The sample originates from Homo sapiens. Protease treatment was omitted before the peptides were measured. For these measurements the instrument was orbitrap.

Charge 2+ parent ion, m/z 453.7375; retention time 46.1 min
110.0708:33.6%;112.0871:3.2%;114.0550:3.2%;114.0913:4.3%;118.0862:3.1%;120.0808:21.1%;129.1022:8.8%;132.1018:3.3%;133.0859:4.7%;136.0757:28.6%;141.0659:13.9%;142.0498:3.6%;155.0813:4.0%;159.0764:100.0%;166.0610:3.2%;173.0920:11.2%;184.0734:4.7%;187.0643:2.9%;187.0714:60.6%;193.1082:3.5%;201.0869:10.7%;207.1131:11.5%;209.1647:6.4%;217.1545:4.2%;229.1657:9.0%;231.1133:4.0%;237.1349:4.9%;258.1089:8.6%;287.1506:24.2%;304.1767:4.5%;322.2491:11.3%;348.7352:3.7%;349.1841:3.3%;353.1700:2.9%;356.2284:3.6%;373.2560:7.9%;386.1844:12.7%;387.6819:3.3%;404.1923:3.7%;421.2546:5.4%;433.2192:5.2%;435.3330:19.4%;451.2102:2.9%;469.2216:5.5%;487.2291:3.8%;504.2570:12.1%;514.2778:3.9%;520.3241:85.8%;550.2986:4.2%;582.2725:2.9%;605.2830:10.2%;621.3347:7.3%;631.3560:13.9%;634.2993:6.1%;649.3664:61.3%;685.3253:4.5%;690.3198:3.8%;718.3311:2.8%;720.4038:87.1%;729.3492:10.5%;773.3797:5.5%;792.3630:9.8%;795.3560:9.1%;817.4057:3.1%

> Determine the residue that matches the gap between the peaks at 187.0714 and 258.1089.
Gap of 71.0375 observed, consistent with residue mass 71.0371 for alanine (A).

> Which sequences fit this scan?
DAAEFRVV (99%)

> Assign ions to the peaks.
| m/z | ion |
|---|---|
| 118.09 | y1 +V |
| 217.15 | y2 +V |
| 373.26 | y3 +R |
| 520.32 | y4 +F |
| 649.37 | y5 +E |
| 720.40 | y6 +A |
| 187.07 | b2 +DA |
| 258.11 | b3 +A |
| 690.32 | b6 +EFR |
| 356.23 | y3-NH3 |
| 631.36 | y5-H2O |
| 159.08 | a2 |
| 173.09 | int AE-CO |
| 201.09 | int AE |
| 304.18 | int FR |
| 433.22 | int EFR |
| 504.26 | int AEFR |
| 112.09 | immonium R-NH3 |
| 120.08 | immonium F |

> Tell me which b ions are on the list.
b2, b3 and b6.